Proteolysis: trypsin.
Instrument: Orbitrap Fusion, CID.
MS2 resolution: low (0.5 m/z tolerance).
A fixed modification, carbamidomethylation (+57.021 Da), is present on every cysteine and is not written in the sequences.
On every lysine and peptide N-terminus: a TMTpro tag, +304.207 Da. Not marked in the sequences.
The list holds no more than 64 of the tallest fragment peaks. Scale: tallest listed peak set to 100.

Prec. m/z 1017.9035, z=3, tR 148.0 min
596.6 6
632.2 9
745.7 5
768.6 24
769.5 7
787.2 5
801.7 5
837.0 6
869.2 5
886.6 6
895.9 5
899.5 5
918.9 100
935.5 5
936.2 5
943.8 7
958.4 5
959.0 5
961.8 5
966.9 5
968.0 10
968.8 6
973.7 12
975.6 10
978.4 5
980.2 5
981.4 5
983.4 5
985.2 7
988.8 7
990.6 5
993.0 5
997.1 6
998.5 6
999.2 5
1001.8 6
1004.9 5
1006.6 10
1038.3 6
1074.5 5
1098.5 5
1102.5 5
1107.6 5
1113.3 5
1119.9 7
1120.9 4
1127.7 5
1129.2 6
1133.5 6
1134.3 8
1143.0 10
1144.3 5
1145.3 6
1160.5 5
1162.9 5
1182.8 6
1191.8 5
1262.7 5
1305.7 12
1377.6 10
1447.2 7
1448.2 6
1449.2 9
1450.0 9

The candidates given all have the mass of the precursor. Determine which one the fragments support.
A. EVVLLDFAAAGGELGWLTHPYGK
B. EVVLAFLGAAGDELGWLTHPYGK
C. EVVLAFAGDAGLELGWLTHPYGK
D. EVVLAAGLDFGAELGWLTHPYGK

Answer: A (EVVLLDFAAAGGELGWLTHPYGK). Matched b and y ions stand at 13 for A, 10 for B, 9 for C and 9 for D.

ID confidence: 0.99
Assigned peaks: y4+ = 768.6 | b6+ = 973.7 | y8+ = 1305.7 | b19++ = 1143.0 | y6+ = 1006.6 | b9++ or b3+ = 632.2 | y7+ = 1119.9 | y4+ M+1 = 769.5 | b4+ = 745.7 | b8+ = 1191.8